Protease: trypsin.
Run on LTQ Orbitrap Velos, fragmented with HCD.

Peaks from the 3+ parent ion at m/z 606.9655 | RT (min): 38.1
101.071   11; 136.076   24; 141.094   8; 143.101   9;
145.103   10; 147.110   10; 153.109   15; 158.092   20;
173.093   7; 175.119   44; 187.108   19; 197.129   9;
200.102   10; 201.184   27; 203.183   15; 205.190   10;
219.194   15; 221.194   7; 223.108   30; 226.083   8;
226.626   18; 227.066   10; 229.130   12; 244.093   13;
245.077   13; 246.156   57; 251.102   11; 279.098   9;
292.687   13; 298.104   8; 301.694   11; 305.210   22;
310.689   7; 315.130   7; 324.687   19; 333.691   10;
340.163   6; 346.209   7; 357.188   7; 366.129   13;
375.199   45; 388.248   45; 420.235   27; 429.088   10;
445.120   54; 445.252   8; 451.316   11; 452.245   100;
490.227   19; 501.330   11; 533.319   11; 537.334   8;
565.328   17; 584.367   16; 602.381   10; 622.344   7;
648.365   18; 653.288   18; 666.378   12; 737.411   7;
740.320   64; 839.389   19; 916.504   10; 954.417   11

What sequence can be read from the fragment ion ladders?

The 3+ precursor ion, m/z 606.9655, has neutral mass 1817.875 Da.

Stepping through the y ions from the C-terminus, beginning from water plus a proton (19.018):
y1 175.119: +156.101 = R
y2 246.156: +71.037 = A
y3 375.199: +129.043 = E
y4 490.227: +115.028 = D
y5 653.288: +163.061 = Y
y6 740.320: +87.032 = S
y7 839.389: +99.069 = V
y8 954.417: +115.028 = D
MH+ - last y ion: 864.46 = an unresolved gap

b series (read from the N-terminus; start 1.007, a proton):
b1 452.245: +451.238 = M(+15.99) with the terminal +304.21
b2 565.328: +113.083 = L/I
b3 666.378: +101.050 = T
b4 737.411: +71.033 = A

Joining the ladders at b 737.411 and y 954.417: 128.06 = Q

So the match is (+304.21)-M(+15.99)LTAQDVSYDEAR, and its mass works out to 1817.877 Da. Telling L from I takes more than these masses.

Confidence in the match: 0.99
Matched peaks: 101.071 is imm. Q | 136.076 is imm. Y | 158.092 is y1-NH3 | 173.093 is internal TA | 175.119 is y1 | 187.108 is internal VS | 200.102 is internal AQ | 223.108 is internal SY-CO | 227.066 is internal DE-H2O | 229.130 is y2-NH3 | 244.093 is internal QD | 245.077 is internal DE | 246.156 is y2 | 251.102 is internal SY | 279.098 is internal YD | 305.210 is tag ion | 315.130 is internal AQD | 357.188 is y3-H2O | 366.129 is internal SYD | 375.199 is y3 | 452.245 is b1 | 490.227 is y4 | 501.330 is b2-CH4SO | 537.334 is a2 | 565.328 is b2 | 602.381 is b3-CH4SO | 648.365 is b3-H2O | 653.288 is y5 | 666.378 is b3 | 737.411 is b4 | 740.320 is y6 | 839.389 is y7 | 916.504 is b6-CH4SO | 954.417 is y8